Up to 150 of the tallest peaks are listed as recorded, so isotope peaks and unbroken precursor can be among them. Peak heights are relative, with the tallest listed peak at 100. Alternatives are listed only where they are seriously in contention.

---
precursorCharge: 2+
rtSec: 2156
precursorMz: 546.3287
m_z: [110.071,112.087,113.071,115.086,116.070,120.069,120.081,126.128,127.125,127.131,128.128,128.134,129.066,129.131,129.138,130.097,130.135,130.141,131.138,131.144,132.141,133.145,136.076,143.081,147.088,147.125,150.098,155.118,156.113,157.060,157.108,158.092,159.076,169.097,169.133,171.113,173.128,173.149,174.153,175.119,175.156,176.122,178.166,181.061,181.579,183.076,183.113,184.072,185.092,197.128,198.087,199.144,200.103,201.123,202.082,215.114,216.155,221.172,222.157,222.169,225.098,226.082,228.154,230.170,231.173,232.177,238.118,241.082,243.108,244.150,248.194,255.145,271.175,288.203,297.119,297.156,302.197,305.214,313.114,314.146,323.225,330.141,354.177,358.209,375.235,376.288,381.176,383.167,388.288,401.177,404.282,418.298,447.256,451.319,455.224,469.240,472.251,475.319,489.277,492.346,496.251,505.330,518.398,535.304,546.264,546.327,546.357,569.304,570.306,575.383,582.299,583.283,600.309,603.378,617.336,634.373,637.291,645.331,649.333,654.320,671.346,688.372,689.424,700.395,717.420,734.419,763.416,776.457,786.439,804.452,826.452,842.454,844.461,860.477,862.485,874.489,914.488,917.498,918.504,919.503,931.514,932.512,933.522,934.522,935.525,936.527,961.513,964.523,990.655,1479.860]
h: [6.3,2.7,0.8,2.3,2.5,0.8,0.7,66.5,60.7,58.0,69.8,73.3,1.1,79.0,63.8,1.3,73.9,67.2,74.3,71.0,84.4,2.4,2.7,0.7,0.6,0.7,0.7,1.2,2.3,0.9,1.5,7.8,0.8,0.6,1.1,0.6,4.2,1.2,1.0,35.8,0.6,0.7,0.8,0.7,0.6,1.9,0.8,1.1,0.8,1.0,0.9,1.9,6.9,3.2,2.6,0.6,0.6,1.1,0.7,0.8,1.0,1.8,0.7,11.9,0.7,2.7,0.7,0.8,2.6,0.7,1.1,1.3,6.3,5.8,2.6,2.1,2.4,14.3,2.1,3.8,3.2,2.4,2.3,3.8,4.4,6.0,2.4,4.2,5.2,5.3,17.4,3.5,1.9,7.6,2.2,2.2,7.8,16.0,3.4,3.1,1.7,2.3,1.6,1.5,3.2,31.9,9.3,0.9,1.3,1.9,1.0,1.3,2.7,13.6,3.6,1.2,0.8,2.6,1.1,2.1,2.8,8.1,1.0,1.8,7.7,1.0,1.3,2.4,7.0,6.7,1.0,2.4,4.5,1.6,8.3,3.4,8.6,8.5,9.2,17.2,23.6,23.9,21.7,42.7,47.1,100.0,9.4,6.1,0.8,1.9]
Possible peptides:
1. (+304.21)-VAQNSIR | firm, 99%
Mods: a TMTpro tag on the N-terminus; Molecular formula: C40[13C]7H83N13[15N]2O14; Mass error: +0.8 ppm; Matched intensity: 68%; Bond coverage: 6 of 6; Protein match: Iron-sulfur clusters transporter ABCB7, mitochondrial (Abcb7, Q61102); Location: 217-223; Protein's organism: Mus musculus; Observed mass: 1090.643 Da; Order not shown by the fragments: none
What each peak is:
132.141	reporter
129.131	reporter
131.138	reporter
130.135	reporter
128.134	reporter
131.144	reporter
128.128	reporter
130.141	reporter
126.128	reporter
129.138	reporter
127.125	reporter
127.131	reporter
175.119	y1
546.327	parent²⁺
404.282	b1
475.319	b2
305.214	intact tag
603.378	b3
688.372	y6
472.251	y4-NH3
158.092	y1-NH3
717.420	b4
786.439	b5-H2O
804.452	b5
271.175	y2-NH3
376.288	a1
288.203	y2
401.177	internal AQNS
375.235	y3
314.146	internal AQN
358.209	y3-NH3
617.336	y5
489.277	y4
671.346	y6-NH3
112.087	R-NH3 immonium
600.309	y5-NH3
133.145	reporter
330.141	internal QNS
776.457	a5
575.383	a3
700.395	b4-NH3
157.108	y1-H2O
689.424	a4
176.122	y1 13C

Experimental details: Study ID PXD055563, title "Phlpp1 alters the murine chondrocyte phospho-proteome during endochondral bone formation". The sample was obtained from Mus musculus. The sample: material: chondrocytes; extract: total protein (unenriched); fraction: 01. The peptides come from proteins digested with trypsin. The instrument used was Orbitrap Fusion Lumos.